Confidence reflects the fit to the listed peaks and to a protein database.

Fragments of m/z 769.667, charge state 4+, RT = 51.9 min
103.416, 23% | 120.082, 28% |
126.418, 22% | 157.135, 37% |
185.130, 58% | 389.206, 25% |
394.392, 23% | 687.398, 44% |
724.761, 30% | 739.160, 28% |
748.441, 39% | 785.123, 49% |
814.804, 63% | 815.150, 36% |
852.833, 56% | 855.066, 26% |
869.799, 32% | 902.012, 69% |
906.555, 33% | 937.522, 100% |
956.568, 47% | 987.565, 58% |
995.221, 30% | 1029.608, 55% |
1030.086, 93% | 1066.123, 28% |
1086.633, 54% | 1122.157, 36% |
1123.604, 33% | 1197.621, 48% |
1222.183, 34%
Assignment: ALADVAAAFDGTVAGLLHDAAAREDAPIVVR (low)
Neutral mass: 3074.639 Da
Fragment annotation:
103.416, 23% <?> | 120.082, 28% <immonium F> |
126.418, 22% <?> | 157.135, 37% <a2> |
185.130, 58% <b2> | 389.206, 25% <?> |
394.392, 23% <?> | 687.398, 44% <?> |
724.761, 30% <?> | 739.160, 28% <?> |
748.441, 39% <?> | 785.123, 49% <?> |
814.804, 63% <?> | 815.150, 36% <?> |
852.833, 56% <?> | 855.066, 26% <?> |
869.799, 32% <?> | 902.012, 69% <y17++> |
906.555, 33% <?> | 937.522, 100% <y18++> |
956.568, 47% <?> | 987.565, 58% <?> |
995.221, 30% <?> | 1029.608, 55% <?> |
1030.086, 93% <?> | 1066.123, 28% <?> |
1086.633, 54% <?> | 1122.157, 36% <?> |
1123.604, 33% <y22++> | 1197.621, 48% <?> |
1222.183, 34% <?>

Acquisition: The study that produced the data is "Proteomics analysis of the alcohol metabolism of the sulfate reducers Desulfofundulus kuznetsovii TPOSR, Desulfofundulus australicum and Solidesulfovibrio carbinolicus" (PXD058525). Sample details: material: cells; genotype: wild type; treatment: electron donor: ethanol; dose: 20 mM; medium: sulfate basal medium with cobalt and vitamin B12; time: mid-exponential phase. Digested with trypsin. Run on Orbitrap Exploris 480, fragmented with HCD.